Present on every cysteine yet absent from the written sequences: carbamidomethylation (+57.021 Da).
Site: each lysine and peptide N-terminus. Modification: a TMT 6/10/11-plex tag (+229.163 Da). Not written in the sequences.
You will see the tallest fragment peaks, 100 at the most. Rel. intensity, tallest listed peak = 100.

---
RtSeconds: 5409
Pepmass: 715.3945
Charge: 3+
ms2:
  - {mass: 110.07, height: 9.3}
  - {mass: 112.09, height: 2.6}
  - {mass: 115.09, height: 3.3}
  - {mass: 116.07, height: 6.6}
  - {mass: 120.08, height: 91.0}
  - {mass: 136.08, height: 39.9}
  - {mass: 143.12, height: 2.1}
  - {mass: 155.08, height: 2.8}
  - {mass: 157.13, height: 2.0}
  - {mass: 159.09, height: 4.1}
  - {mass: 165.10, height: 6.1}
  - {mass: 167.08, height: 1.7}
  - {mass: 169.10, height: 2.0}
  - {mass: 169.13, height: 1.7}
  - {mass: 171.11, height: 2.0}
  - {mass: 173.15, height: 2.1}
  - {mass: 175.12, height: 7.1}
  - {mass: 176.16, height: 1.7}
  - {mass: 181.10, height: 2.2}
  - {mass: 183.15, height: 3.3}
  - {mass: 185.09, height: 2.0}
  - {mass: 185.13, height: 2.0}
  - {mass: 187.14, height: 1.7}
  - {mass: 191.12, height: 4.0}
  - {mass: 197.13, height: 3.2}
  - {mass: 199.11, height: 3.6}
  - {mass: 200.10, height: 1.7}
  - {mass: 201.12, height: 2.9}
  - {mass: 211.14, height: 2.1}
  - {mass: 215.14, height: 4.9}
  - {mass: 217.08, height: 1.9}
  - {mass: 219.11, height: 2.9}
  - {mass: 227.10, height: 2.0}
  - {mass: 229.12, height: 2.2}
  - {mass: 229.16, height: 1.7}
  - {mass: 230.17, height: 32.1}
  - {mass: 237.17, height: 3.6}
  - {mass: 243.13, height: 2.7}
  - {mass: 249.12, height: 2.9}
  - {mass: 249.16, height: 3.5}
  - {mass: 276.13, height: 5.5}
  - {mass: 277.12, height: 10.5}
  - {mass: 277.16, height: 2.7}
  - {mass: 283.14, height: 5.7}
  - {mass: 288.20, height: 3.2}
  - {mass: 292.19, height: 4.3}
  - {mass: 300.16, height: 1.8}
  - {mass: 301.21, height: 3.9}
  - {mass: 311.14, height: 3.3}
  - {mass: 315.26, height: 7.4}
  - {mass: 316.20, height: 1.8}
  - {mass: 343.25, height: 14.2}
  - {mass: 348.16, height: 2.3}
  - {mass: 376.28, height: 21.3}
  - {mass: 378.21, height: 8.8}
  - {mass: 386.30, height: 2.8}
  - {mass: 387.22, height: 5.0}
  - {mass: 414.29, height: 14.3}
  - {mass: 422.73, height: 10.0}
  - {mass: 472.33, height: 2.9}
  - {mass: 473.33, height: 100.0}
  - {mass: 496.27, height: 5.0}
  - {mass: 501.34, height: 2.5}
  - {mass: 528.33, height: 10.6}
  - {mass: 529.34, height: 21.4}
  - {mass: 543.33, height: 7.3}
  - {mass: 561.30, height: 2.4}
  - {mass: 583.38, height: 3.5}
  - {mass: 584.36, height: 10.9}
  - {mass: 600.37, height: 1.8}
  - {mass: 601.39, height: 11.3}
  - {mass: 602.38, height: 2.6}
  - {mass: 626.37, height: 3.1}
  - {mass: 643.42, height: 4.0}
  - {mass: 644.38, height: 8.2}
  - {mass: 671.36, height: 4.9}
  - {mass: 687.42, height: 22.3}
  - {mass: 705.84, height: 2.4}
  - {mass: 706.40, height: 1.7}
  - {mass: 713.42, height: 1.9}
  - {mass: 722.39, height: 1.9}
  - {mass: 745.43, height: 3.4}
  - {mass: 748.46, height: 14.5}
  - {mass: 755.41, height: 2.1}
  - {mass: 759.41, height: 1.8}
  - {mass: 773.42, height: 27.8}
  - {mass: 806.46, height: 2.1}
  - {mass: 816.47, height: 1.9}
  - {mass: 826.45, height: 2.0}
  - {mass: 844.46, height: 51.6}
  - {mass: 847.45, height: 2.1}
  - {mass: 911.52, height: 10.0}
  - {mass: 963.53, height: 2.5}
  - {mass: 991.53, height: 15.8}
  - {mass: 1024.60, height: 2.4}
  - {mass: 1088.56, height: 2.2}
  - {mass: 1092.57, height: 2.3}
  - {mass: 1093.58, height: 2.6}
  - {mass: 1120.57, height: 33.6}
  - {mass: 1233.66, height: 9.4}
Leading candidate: AIETEAFELYFQPK
Confidence: firm, 99%
Modified residues: only the fixed ones | Calculated monoisotopic mass: 2143.1607 Da | Error: +0.5 ppm | Share of listed intensity explained: 71% | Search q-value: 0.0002 | Species: Synechococcus elongatus | Measured neutral mass: 2143.162 Da | Residues whose order the peaks leave open: none
Labelled peaks: 120.08 imm F; 136.08 imm Y; 191.12 internal AF-CO; 215.14 internal IE-CO; 219.11 internal AF; 230.17 cleaved tag; 237.17 y2++; 243.13 internal IE; 249.12 internal FE-CO; 249.16 internal LY-CO; 276.13 internal FQ; 277.12 internal FE; 277.16 internal LY; 283.14 internal YF-CO; 301.21 b1; 311.14 internal YF; 348.16 internal EAF; 376.28 y1; 386.30 a2; 414.29 b2; 473.33 y2; 543.33 b3; 583.38 y3-H2O; 584.36 y3-NH3; 601.39 y3; 626.37 b4-H2O; 644.38 b4; 745.43 a5; 748.46 y4; 755.41 b5-H2O; 773.42 b5; 816.47 a6; 826.45 b6-H2O; 844.46 b6; 911.52 y5; 963.53 a7; 991.53 b7; 1024.60 y6; 1092.57 a8; 1093.58 a8 isotope; 1120.57 b8; 1233.66 b9

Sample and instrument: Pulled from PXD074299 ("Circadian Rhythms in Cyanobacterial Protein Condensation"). Sample from Synechococcus elongatus PCC 7942 = FACHB-805. The sample: strain: PCC 7942; time: dawn; extract: soluble supernatant fraction. The protein sample was treated with trypsin for digestion. Peptides were fragmented with HCD and the spectra were recorded on Orbitrap Fusion Lumos.